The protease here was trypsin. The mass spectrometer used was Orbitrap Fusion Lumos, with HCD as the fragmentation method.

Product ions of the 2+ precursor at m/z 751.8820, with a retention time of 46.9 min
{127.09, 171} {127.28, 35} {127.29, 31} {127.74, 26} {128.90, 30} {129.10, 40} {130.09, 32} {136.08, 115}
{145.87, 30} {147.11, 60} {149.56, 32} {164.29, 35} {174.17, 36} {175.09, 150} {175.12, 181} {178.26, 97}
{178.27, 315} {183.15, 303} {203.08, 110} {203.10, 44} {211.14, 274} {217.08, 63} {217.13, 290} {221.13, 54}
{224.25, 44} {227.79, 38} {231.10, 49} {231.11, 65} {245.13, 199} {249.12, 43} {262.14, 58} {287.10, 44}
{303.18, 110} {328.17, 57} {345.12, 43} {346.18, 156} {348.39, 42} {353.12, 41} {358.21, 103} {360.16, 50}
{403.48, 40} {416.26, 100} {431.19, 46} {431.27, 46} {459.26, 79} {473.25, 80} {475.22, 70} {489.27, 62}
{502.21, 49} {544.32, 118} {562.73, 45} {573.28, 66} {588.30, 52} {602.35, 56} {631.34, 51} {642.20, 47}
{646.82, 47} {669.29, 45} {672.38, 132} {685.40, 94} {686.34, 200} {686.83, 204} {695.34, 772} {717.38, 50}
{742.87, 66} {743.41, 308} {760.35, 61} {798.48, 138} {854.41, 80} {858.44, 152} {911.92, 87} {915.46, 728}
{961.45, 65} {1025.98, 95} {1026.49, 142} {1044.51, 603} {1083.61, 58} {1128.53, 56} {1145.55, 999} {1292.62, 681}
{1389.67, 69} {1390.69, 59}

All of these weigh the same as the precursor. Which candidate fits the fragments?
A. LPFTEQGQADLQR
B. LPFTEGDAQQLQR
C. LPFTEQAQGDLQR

Answer B: LPFTEGDAQQLQR. Matched b and y ions by option: 15 for A, 20 for B and 15 for C.

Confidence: 99%
Fragment annotation: 175.12 = y_1, 183.15 = a_2, 203.10 = TE-CO internal, 211.14 = b_2, 217.13 = PF-CO internal, 221.13 = FT-CO internal, 231.10 = TE internal, 231.11 = FT-H2O internal, 245.13 = PF internal, 249.12 = FT internal, 303.18 = y_2, 328.17 = PFT-H2O internal, 346.18 = PFT internal, 358.21 = b_3, 416.26 = y_3, 431.27 = a_4, 459.26 = b_4, 475.22 = PFTE internal, 544.32 = y_4, 573.28 = y_10++, 588.30 = b_5, 646.82 = y_11++, 672.38 = y_5, 686.34 = y_12-H2O++, 686.83 = y_12-H2O++ iso1, 695.34 = y_12++, 742.87 = prec-H2O++, 743.41 = y_6, 760.35 = b_7, 858.44 = y_7, 915.46 = y_8, 1026.49 = y_9-H2O, 1044.51 = y_9, 1128.53 = y_10-NH3, 1145.55 = y_10, 1292.62 = y_11, 1389.67 = y_12
Further peaks fit a co-eluting peptide: AMEVDERPTEQYSDIGGLDK/3 at m/z 751.68, with 147.11 = y_1, 203.08 = b_2, 262.14 = y_2, 431.19 = b_4, 489.27 = y_5, 602.35 = y_6, 717.38 = y_7